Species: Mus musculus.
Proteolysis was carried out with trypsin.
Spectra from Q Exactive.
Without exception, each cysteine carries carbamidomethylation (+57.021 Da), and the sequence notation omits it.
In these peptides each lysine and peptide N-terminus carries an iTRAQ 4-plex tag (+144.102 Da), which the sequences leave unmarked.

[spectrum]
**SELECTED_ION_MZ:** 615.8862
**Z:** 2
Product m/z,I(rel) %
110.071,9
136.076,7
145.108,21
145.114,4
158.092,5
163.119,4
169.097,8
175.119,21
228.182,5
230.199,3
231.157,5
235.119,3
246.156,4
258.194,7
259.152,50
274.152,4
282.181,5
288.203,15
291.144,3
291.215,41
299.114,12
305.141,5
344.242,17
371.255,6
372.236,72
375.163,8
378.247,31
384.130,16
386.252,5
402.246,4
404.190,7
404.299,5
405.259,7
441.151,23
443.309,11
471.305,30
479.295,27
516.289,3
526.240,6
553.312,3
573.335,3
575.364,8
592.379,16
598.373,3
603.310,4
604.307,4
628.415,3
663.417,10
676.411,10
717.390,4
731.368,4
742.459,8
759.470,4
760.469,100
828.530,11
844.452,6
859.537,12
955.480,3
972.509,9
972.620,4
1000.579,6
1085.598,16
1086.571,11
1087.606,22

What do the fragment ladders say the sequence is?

The precursor is at m/z 615.8862, its charge is 2+, and its neutral mass is 1229.758 Da.

From the C-terminus, the y series, with water plus one proton (19.018) as its origin:
y1 291.215: +272.197 = K(+144.10)
y2 378.247: +87.032 = S
y3 479.295: +101.048 = T
y4 592.379: +113.084 = L/I
y5 663.417: +71.038 = A
y6 760.469: +97.052 = P
y7 859.537: +99.068 = V
y8 972.620: +113.083 = L/I
What is left from the last y ion to MH+: 258.15 = N with the terminal +144.10

b ladder from the N-terminus, baseline proton = 1.007:
b1 259.152: +258.145 = N with the terminal +144.10
b2 372.236: +113.084 = L/I
b3 471.305: +99.069 = V

The matched peptide is NIVPALTSK, calculated mass 1229.759 Da. Caveat: nothing in these steps tells L from I.

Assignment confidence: near certain, 99%
Labelled peaks:
- 760.469: y6
- 372.236: b2
- 259.152: b1
- 291.215: y1
- 378.247: y2
- 471.305: b3
- 479.295: y3
- 145.108: tag ion
- 344.242: a2
- 592.379: y4
- 859.537: y7
- 443.309: a3
- 663.417: y5
- 742.459: y6-H2O
- 169.097: int PA
- 282.181: int PAL
- 231.157: a1
- 972.620: y8